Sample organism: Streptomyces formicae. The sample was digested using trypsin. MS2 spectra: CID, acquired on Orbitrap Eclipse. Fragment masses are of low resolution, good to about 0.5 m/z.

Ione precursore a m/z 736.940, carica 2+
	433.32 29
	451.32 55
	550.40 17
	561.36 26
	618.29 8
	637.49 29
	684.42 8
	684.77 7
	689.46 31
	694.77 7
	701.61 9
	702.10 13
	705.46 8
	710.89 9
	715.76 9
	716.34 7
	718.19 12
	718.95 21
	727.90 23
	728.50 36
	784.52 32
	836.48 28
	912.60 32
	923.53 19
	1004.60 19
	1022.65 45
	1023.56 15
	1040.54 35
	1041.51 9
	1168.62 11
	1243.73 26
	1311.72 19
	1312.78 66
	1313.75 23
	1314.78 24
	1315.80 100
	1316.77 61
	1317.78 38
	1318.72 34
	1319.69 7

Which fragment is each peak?
y1+ = 451.32, y2+ = 550.40, y3+ = 637.49, y4+ = 784.52, y6+ = 912.60, y7+ = 1040.54, b1+ = 433.32, b2+ = 561.36, b3+ = 618.29, b4+ = 689.46, b5+ = 836.48, b6+ = 923.53, b7+ = 1022.65, b7-H2O+ = 1004.60, prec-H2O++ = 727.90, b7+ M+1 = 1023.56, y7+ M+1 = 1041.51

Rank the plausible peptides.
(tmtpro)-QQGAFSVK(tmtpro)
Chance of being right: 99%

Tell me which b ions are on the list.
b1, b2, b3, b4, b5, b6 and b7.

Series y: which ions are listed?
y1, y2, y3, y4, y6 and y7.

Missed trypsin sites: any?
Zero.